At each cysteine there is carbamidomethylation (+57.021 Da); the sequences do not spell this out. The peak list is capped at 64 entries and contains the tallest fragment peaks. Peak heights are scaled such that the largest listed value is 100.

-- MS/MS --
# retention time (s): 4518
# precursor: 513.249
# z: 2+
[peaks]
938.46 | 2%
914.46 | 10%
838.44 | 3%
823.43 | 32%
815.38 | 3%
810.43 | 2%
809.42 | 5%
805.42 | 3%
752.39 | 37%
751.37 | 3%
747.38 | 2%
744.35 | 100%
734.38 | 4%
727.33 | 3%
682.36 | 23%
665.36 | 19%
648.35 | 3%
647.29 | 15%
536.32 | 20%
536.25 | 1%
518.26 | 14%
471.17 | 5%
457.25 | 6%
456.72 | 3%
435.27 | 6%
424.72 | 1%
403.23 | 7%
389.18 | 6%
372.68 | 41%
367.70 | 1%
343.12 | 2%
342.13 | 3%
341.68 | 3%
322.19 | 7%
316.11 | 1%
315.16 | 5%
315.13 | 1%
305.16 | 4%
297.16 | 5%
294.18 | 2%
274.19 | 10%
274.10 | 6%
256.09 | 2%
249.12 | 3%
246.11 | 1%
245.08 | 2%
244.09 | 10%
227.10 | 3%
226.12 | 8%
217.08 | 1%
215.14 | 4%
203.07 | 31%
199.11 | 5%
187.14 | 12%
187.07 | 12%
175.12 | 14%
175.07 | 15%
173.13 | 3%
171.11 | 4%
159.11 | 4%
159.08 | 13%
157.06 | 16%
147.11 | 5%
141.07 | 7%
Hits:
- SDASETLFR, probability 0.99
Formula: C43H68N12O17
Matched intensity: 34%
Bonds covered: 8 of 8
Protein match: Endonuclease MutS2 (mutS2, A0A1Z3NA11)
Species: Bdellovibrio bacteriovorus
Neutral mass: 1024.483 Da
Identified fragments: y(1) +R (175.12); y(2) +F (322.19); y(3) +L (435.27); y(4) +T (536.32); y(5) +E (665.36); y(6) +S (752.39); y(7) +A (823.43); y(8) +D (938.46); b(2) +SD (203.07); b(3) +A (274.10); y(2)-17 (305.16); y(6)-18 (734.38); y(6)-18(2+) (367.70); y(7)-18 (805.42); b(3)-18 (256.09); b(4)-18 (343.12); a(2) (175.07); a(3) (246.11)
Another precursor seems to contribute: GEGVPQYFK (2+, m/z 512.76): y(1) (147.11); b(2) (187.07); b(3) (244.09); y(2) (294.18); y(3) (457.25); y(5) (682.36); y(7) (838.44)

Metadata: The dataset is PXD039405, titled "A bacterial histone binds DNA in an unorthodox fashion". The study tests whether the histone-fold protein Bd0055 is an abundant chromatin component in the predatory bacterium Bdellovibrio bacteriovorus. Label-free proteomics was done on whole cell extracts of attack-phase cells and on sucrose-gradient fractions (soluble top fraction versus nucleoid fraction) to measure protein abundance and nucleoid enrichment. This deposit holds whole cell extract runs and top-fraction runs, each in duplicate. Experimental condition: organism: Bdellovibrio bacteriovorus; material: cells; extract: whole cell extract; method: Q Exactive, HCD, 120 min gradient. Proteins were proteolysed with trypsin. Fragment ions were generated by HCD.